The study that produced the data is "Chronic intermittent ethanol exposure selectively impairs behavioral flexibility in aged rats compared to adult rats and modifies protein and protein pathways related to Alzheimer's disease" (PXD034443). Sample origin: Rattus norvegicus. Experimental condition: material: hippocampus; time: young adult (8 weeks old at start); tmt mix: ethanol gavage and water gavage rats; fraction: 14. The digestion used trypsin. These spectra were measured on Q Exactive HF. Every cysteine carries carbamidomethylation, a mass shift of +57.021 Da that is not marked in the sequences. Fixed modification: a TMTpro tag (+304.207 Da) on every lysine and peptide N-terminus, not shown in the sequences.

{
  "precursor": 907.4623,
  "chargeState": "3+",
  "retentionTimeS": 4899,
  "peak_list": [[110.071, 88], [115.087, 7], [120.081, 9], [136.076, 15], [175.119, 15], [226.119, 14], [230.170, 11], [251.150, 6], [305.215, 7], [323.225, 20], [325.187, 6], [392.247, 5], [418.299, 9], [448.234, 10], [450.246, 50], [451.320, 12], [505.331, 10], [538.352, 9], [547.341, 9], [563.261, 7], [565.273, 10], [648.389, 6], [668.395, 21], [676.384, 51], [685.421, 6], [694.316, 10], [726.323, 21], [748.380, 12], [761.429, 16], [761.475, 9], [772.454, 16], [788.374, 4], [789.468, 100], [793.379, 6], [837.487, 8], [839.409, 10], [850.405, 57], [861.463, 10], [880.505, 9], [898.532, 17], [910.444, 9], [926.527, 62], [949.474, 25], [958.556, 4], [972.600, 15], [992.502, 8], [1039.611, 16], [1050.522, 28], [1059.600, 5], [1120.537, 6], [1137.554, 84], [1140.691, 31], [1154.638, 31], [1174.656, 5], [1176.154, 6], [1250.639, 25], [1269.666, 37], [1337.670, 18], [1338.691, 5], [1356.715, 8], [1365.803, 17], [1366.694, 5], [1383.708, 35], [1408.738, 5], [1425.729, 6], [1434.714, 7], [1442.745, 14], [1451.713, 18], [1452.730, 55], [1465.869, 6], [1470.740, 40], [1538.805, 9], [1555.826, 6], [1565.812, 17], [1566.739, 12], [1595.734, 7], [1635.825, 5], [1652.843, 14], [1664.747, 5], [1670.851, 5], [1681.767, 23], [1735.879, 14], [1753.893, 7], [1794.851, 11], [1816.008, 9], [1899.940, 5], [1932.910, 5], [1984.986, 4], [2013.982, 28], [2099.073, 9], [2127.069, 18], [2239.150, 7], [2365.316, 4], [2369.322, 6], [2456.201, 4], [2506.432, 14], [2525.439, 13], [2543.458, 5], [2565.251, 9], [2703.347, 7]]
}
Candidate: LEELHLDDNSISTVGVEDGAFR
Match confidence: very strong
Elemental formula: C111[13C]7H187N29[15N]2O42
Monoisotopic mass: 2719.3625 Da
Mass error: +0.9 ppm
Matched intensity: 64%
Cleavages seen: 19 of 21
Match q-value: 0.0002
Observed mass: 2719.365 Da
Residues whose order the peaks leave open: G19-F21
Assignments: {"110.071": "imm. H", "120.081": "imm. F", "175.119": "y1", "251.150": "internal LH", "305.215": "tag ion", "418.299": "b1", "450.246": "y4", "547.341": "b2", "565.273": "y5", "648.389": "a3", "676.384": "b3", "694.316": "y6", "761.475": "a4", "789.468": "b4", "793.379": "y7", "850.405": "y8", "898.532": "a5", "926.527": "b5", "949.474": "y9", "1039.611": "b6", "1050.522": "y10", "1120.537": "y11-NH3", "1137.554": "y11", "1154.638": "b7", "1250.639": "y12", "1269.666": "b8", "1337.670": "y13", "1383.708": "b9", "1442.745": "a10", "1451.713": "y14", "1452.730": "b10-H2O", "1470.740": "b10", "1565.812": "b11-H2O", "1566.739": "y15", "1652.843": "b12-H2O", "1664.747": "y16-NH3", "1670.851": "b12", "1681.767": "y16", "1753.893": "b13-H2O", "1794.851": "y17"}